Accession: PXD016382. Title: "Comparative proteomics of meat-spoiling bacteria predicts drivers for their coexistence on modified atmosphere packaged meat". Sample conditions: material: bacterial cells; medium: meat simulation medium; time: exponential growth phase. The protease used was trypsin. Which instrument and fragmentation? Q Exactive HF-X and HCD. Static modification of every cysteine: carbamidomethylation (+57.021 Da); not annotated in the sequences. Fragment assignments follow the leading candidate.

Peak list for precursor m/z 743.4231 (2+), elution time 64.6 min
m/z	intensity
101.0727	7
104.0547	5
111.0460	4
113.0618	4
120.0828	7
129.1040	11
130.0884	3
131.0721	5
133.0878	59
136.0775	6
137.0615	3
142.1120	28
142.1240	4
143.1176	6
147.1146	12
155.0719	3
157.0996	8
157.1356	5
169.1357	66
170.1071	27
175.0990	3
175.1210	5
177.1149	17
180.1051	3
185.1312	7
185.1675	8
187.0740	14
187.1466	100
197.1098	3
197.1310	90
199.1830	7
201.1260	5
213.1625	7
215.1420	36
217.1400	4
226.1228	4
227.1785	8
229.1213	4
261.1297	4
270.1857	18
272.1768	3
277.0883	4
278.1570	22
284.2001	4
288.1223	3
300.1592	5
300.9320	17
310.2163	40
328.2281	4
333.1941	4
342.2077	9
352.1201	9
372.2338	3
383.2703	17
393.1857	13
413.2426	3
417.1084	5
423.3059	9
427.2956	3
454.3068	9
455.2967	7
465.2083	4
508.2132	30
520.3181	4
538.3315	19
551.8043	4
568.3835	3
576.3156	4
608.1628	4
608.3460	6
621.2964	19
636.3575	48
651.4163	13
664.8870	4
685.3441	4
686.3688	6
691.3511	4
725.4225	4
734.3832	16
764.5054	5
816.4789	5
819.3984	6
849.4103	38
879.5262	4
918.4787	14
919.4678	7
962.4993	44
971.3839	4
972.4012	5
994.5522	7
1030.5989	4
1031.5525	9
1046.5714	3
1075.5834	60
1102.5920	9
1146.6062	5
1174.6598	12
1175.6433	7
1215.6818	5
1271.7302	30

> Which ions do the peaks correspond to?
ion	m/z
imm. M	104.0547
y1-H2O	129.1040
y1-NH3	130.0884
y1	147.1146
int(VI-CO)	185.1675
a2	187.1466
b2-H2O	197.1310
int(IL-CO)	199.1830
int(LD-CO)	201.1260
int(VI)	213.1625
b2	215.1420
int(IL)	227.1785
int(LD)	229.1213
y2-NH3	261.1297
y2	278.1570
a3	284.2001
int(IPV)	310.2163
int(ILD)	342.2077
y3	393.1857
y4	508.2132
int(PVILD)	538.3315
y5	621.2964
y11++	636.3575
int(PVILDI)	651.4163
y6	734.3832
y7	849.4103
y8	962.4993
y9	1075.5834
y10	1174.6598

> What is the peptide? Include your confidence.
TIPVILDIIN(+0.98)DMK [99%]

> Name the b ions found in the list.
b2.

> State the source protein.
6-phospho-beta-glucosidase (RAK27_10785, A0AAW9JV47, Carnobacterium maltaromaticum), residues 126 to 138.

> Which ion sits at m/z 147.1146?
m/z 147.1146 corresponds to y1, i.e. the last residue (K), charge 1+.

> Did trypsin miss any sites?
No missed sites.